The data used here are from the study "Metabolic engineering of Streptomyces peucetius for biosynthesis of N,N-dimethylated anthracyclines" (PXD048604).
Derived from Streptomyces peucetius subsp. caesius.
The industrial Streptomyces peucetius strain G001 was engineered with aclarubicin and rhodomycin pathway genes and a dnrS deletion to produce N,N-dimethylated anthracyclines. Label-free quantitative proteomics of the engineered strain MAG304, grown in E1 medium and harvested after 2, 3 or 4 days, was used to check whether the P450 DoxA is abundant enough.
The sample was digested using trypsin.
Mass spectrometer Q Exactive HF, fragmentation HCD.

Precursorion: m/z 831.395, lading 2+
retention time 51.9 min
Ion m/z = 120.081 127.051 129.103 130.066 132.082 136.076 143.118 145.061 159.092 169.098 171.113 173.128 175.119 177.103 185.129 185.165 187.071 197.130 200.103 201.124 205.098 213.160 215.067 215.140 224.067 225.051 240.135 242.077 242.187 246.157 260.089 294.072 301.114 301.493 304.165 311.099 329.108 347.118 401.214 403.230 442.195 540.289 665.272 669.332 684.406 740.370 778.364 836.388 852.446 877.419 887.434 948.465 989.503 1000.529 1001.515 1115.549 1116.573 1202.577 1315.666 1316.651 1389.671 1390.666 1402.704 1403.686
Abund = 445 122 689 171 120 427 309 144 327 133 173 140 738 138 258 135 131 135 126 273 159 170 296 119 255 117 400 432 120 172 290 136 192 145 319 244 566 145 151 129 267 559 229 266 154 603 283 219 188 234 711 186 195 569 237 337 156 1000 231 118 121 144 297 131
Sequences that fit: {"[Carbamidomethyl]-DSSLSDLFAEHVER": "70%", "other": "30%"}
Neutral mass: 1660.775 Da
Explained peaks: 120.081 (immonium F), 145.061 (a1), 173.128 (SL-CO internal), 175.119 (y1), 201.124 (SL internal), 242.077 (b2-H2O), 260.089 (b2), 304.165 (y2), 329.108 (b3-H2O), 347.118 (b3), 403.230 (y3), 442.195 (b4-H2O), 540.289 (y4), 669.332 (y5), 740.370 (y6), 887.434 (y7), 1000.529 (y8), 1115.549 (y9), 1202.577 (y10), 1315.666 (y11), 1402.704 (y12)